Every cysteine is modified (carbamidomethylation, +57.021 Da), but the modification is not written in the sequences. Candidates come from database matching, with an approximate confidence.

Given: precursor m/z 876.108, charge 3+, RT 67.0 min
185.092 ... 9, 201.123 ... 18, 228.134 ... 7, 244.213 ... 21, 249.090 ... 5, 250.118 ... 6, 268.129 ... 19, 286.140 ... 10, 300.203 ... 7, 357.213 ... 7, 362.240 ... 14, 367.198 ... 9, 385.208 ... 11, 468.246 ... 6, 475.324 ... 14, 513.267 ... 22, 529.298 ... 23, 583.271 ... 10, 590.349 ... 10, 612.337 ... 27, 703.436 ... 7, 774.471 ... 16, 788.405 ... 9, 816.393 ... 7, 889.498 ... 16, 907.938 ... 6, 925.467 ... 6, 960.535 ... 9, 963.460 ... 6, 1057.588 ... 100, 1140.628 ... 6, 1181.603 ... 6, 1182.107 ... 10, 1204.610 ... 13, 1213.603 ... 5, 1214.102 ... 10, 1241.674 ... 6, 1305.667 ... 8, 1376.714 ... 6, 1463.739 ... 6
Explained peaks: y10 1057.588; int PSTVQV 612.337; y10²⁺ 529.298; int PSTVQ 513.267; int PST-H2O 268.129; b2 201.123; y8 889.498; y7 774.471; y4 475.324; y3 362.240; b4 385.208; int PST 286.140; y23²⁺ 13C 1214.102; int PADALD 583.271; y23-CH4SO²⁺ 13C 1182.107; y5 590.349; int PS 185.092; b4-H2O 367.198; y9 960.535; y12 1305.667; a4 357.213; y6 703.436; int VQ 228.134; y14 1463.739; y23-CH4SO²⁺ 1181.603; b5-H2O 468.246; y17²⁺ 907.938; y13 1376.714; y11-CH4SO 1140.628; y12-CH4SO 1241.674; int TM(ox) 249.090; y23²⁺ 1213.603
Putative peptide: SLPSTVQVGM(ox)FSATM(ox)PADALDISKK (high)
Modified residues: oxidation on M10 and oxidation on M15 | Monoisotopic mass: 2625.3030 Da | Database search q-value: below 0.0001 | Organism: Entamoeba histolytica

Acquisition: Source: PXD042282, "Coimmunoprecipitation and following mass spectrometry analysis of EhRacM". Taxon: Entamoeba histolytica HM-1:IMSS. Conditions of this sample: strain: HM-1:IMSS; material: trophozoites; genotype: empty vector (pEhEx-HA mock); treatment: DSP crosslinking; medium: BIS medium; extract: anti-HA co-immunoprecipitation eluate. The protease used was trypsin. Acquisition was done on Orbitrap Fusion Lumos.